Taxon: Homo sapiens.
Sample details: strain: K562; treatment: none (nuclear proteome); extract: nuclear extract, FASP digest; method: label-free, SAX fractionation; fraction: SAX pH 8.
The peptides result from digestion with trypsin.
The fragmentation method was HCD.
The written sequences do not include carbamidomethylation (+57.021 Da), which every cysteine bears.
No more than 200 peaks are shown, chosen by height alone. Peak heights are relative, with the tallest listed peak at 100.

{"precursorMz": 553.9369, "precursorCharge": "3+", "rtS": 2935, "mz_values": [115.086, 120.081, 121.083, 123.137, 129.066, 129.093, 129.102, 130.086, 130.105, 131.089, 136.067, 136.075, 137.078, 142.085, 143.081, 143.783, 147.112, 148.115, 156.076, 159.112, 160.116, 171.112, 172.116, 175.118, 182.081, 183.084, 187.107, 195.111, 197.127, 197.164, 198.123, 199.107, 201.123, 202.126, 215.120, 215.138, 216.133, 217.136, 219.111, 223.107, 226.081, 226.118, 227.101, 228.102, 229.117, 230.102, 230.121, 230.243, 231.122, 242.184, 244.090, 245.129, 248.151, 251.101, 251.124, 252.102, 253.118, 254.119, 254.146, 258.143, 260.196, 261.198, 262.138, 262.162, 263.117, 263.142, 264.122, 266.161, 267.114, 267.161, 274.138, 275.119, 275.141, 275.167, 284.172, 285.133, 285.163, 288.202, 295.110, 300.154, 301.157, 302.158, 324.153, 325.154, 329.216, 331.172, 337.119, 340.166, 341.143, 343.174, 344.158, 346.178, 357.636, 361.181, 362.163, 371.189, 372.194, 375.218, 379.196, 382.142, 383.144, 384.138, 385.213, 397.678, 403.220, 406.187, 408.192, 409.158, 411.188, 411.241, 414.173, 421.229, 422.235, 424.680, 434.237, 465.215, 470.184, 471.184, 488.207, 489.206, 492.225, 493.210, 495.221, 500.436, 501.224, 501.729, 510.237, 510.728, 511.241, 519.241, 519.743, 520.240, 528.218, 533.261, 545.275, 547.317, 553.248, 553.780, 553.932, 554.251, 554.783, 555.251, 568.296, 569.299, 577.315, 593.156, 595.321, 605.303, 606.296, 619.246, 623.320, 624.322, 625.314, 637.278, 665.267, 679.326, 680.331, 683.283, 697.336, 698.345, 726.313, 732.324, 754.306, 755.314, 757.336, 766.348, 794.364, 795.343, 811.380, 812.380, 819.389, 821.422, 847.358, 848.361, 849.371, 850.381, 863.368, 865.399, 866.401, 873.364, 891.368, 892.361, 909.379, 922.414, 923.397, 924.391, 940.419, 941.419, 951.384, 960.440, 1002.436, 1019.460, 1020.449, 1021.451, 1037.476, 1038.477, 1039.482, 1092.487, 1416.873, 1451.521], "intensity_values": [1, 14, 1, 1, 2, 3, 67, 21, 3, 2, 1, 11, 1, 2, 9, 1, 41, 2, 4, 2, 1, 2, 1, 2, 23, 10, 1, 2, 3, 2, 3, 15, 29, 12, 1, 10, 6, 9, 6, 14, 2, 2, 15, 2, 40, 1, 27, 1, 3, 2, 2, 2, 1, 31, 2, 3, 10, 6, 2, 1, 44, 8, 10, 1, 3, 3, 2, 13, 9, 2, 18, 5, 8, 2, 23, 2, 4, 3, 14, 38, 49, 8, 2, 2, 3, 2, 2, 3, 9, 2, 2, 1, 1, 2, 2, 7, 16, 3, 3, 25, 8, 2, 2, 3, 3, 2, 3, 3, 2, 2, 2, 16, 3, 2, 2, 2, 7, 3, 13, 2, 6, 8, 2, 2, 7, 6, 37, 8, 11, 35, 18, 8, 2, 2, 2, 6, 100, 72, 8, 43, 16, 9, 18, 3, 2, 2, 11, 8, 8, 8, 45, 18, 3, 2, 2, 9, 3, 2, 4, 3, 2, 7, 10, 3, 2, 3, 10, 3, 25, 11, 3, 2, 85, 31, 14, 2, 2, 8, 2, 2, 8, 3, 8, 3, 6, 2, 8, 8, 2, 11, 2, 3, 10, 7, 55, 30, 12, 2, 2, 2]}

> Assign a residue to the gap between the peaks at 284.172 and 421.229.
The spacing of 137.057 matches histidine (H), whose residue mass is 137.059.

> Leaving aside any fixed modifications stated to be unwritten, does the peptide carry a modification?
No, nothing to report.

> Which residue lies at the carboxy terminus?
That is lysine (K).

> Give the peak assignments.
- 120.081: F immonium
- 121.083: F immonium isotope
- 129.102: y1-H2O
- 130.086: y1-NH3
- 130.105: y1-H2O isotope
- 131.089: y1-NH3 isotope
- 136.075: Y immonium
- 137.078: Y immonium isotope
- 147.112: y1
- 148.115: y1 isotope
- 198.123: b2-H2O
- 199.107: b2-NH3
- 216.133: b2
- 266.161: y2-H2O
- 267.161: y2-H2O isotope
- 284.172: y2
- 340.166: y5-H2O++
- 341.143: int PEN
- 379.196: b3
- 382.142: int SYM
- 383.144: int SYM isotope
- 397.678: y6-NH3++
- 403.220: y3-H2O
- 408.192: int YMI
- 414.173: int EFH
- 421.229: y3
- 422.235: y3 isotope
- 470.184: int PENE
- 471.184: int PENE isotope
- 492.225: b4-H2O
- 493.210: b4-NH3
- 495.221: int SYMI
- 510.237: b4
- 510.728: y8-NH3++
- 511.241: b4 isotope
- 519.241: y8++
- 519.743: y8++ isotope
- 520.240: y8++ 2nd isotope
- 528.218: int NEFH
- 553.932: p+++
- 568.296: y4
- 569.299: y4 isotope
- 595.321: a5
- 605.303: b5-H2O
- 606.296: b5-NH3
- 623.320: b5
- 624.322: b5 isotope
- 679.326: y5-H2O
- 680.331: y5-H2O isotope
- 697.336: y5
- 698.345: y5 isotope
- 766.348: y12++
- 811.380: y6
- 812.380: y6 isotope
- 922.414: y7-H2O
- 923.397: y7-NH3
- 940.419: y7
- 941.419: y7 isotope
- 1019.460: y8-H2O
- 1020.449: y8-NH3
- 1021.451: y8-NH3 isotope
- 1037.476: y8
- 1038.477: y8 isotope
- 1039.482: y8 2nd isotope

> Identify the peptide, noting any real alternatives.
KSYMIPENEFHHK 99%

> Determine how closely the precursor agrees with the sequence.
With a calculated m/z of 553.9364, the error comes to +0.8 ppm.